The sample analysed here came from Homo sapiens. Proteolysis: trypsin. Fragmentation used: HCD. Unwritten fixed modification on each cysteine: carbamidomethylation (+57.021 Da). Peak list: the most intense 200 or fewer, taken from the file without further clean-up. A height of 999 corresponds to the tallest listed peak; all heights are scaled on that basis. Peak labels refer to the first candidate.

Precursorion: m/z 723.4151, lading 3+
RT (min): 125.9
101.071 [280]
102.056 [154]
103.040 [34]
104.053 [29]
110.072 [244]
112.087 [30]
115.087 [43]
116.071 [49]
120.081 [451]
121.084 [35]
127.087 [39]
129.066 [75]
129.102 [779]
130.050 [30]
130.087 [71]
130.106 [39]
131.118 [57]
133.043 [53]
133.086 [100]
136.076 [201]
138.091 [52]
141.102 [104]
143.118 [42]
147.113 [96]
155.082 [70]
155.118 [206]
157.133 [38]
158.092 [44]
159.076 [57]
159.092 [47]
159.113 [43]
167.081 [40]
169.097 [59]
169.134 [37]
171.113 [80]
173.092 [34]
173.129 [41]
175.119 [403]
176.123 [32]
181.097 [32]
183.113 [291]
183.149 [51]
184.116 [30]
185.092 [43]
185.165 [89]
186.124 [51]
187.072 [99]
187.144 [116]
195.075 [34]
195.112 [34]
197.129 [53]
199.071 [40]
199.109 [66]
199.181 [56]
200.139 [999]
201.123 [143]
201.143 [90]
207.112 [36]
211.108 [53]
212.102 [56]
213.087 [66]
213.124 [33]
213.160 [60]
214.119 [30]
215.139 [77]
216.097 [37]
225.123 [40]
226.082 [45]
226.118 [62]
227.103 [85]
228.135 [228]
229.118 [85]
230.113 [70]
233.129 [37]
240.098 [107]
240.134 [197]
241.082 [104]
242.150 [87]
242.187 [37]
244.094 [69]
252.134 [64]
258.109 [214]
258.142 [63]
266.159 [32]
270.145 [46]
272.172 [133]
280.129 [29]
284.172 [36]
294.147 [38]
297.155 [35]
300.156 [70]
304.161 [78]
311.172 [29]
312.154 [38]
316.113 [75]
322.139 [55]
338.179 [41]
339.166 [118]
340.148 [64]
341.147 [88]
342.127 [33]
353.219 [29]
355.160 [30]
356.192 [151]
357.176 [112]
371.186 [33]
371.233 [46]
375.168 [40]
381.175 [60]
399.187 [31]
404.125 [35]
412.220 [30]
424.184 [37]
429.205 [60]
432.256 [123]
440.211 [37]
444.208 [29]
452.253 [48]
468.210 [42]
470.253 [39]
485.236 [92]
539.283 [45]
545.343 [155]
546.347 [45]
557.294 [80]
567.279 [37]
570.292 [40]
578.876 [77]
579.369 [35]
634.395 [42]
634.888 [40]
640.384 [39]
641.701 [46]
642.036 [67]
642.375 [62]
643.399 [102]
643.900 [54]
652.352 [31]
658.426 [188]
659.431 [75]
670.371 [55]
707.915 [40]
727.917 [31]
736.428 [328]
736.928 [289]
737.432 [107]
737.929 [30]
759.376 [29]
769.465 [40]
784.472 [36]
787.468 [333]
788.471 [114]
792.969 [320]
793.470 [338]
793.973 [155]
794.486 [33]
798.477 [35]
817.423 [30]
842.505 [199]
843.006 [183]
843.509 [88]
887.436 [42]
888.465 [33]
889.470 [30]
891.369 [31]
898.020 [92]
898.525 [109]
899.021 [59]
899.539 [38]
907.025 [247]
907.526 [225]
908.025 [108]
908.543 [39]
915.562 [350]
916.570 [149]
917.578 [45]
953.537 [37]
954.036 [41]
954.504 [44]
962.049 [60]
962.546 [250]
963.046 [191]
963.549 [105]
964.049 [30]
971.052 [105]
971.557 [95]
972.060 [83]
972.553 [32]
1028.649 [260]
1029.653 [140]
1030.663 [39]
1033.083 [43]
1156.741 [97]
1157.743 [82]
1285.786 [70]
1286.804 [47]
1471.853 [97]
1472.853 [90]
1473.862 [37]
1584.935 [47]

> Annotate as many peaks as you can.
m/z 175.12: y1 +R
m/z 304.16: y2 +E
m/z 432.26: y3 +K
m/z 545.34: y4 +L
m/z 658.43: y5 +I
m/z 787.47: y6 +E
m/z 915.56: y7 +K
m/z 1028.65: y8 +L
m/z 1156.74: y9 +K
m/z 578.88: y9++
m/z 1285.79: y10 +E
m/z 643.40: y10++
m/z 707.92: y11++ +E
m/z 1471.85: y12 +G
m/z 736.43: y12++
m/z 1584.94: y13 +L
m/z 792.97: y13++
m/z 842.51: y14++ +V
m/z 907.03: y15++ +E
m/z 971.05: y16++ +Q
m/z 228.14: b2 +NL
m/z 356.19: b3 +Q
m/z 485.24: b4 +E
m/z 158.09: y1-NH3
m/z 769.47: y6-H2O
m/z 634.40: y10-H2O++
m/z 634.89: y10-NH3++
m/z 727.92: y12-NH3++
m/z 898.02: y15-H2O++
m/z 962.05: y16-H2O++
m/z 962.55: y16-NH3++
m/z 211.11: b2-NH3
m/z 338.18: b3-H2O
m/z 339.17: b3-NH3
m/z 468.21: b4-NH3
m/z 567.28: b5-NH3
m/z 200.14: a2
m/z 143.12: internal-LG-CO
m/z 159.08: internal-GE-CO
m/z 171.11: internal-LG
m/z 185.17: internal-VL-CO
m/z 187.07: internal-GE
m/z 201.12: internal-EV-CO
m/z 213.16: internal-VL
m/z 229.12: internal-EV
m/z 230.11: internal-QE-CO
m/z 240.10: internal-QE-H2O
m/z 242.15: internal-LQ
m/z 242.19: internal-KL
m/z 258.11: internal-QE
m/z 300.16: internal-LGE
m/z 316.11: internal-GEE
m/z 357.18: internal-QEV
m/z 444.21: internal-GEEK
m/z 101.07: imm. Q
m/z 102.06: imm. E
m/z 112.09: imm. R-NH3
m/z 176.12: y1 isotope
m/z 201.14: a2 isotope
m/z 546.35: y4 isotope
m/z 643.90: y10++ isotope
m/z 659.43: y5 isotope
m/z 736.93: y12++ isotope
m/z 737.43: y12++ 2nd isotope
m/z 737.93: y12++ 3rd isotope
m/z 788.47: y6 isotope
m/z 793.47: y13++ isotope
m/z 793.97: y13++ 2nd isotope
m/z 843.01: y14++ isotope
m/z 843.51: y14++ 2nd isotope
m/z 898.53: y15-H2O++ isotope
m/z 899.02: y15-H2O++ 2nd isotope
m/z 907.53: y15++ isotope
m/z 908.03: y15++ 2nd isotope
m/z 916.57: y7 isotope
m/z 917.58: y7 2nd isotope
m/z 963.05: y16-NH3++ isotope
m/z 963.55: y16-NH3++ 2nd isotope
m/z 964.05: y16-NH3++ 3rd isotope
m/z 971.56: y16++ isotope
m/z 972.06: y16++ 2nd isotope
m/z 972.55: y16++ 3rd isotope
m/z 1029.65: y8 isotope
m/z 1030.66: y8 2nd isotope
m/z 1157.74: y9 isotope
m/z 1472.85: y12 isotope
m/z 1473.86: y12 2nd isotope

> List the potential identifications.
NLQEVLGEEKLKEILKER [0.99]